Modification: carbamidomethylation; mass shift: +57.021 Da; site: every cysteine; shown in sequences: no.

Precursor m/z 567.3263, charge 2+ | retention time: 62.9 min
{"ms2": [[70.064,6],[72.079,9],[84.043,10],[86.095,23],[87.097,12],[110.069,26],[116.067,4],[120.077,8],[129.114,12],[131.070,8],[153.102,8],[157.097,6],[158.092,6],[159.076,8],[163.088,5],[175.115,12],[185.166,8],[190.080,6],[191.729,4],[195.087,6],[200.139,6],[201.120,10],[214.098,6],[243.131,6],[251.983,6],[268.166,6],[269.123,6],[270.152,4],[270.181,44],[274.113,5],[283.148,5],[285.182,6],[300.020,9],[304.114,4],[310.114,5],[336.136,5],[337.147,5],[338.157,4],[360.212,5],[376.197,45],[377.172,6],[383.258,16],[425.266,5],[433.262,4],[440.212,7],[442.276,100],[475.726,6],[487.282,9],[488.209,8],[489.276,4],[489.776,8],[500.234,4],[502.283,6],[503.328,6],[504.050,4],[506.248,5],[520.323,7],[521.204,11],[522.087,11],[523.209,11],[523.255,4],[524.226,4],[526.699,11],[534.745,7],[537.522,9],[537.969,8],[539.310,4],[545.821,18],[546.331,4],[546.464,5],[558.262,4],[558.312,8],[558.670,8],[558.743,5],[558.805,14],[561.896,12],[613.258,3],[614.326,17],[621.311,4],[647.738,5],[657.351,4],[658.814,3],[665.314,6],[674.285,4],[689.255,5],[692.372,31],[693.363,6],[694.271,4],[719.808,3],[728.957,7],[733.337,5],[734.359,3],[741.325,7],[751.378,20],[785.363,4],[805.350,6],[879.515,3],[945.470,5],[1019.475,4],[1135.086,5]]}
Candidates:
#1 [+43.0058]-LIIHGDPGIR (high)
Mods: carbamylation on the N-terminus | Chemical formula: C50H84N16O14 | Calculated mass: 1132.6353 Da | Precursor mass error: +2.4 ppm | Intensity explained: 42% | Bonds covered: 5 of 9 | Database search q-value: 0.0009
Peaks accounted for: {"y4": 442.28, "y7 2+": 376.20, "b2": 270.18, "b6": 692.37, "imm(H)": 110.07, "imm(L/I)": 86.10, "y7": 751.38, "y6": 614.33, "precursor-NH3 2+": 558.81, "imm(R)": 129.11, "b4": 520.32, "imm(P)": 70.06, "internal-PGI": 268.17, "b1": 157.10, "y1-NH3": 158.09, "internal-HGD": 310.11, "y5-H2O 2+": 270.15, "y9 2+": 489.28, "y7-NH3": 734.36}

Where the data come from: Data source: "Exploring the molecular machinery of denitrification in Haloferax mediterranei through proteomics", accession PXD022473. Derived from Haloferax mediterranei ATCC 33500. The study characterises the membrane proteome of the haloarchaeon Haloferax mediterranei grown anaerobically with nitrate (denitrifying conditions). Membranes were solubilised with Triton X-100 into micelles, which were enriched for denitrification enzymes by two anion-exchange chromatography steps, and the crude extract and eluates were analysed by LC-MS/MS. Experimental condition: strain: R-4 (ATCC 33500); material: membrane fraction (detergent micelles); genotype: wild type; treatment: anaerobic with 50 mM nitrate (denitrifying); time: 6 days anaerobic incubation; medium: 20% salt water with 0.5% yeast extract; extract: Triton X-100 solubilised membrane proteins; method: reversed-phase peptide LC, positive ESI QTOF, Auto MS/MS. Digested with trypsin. Dissociation method: CID.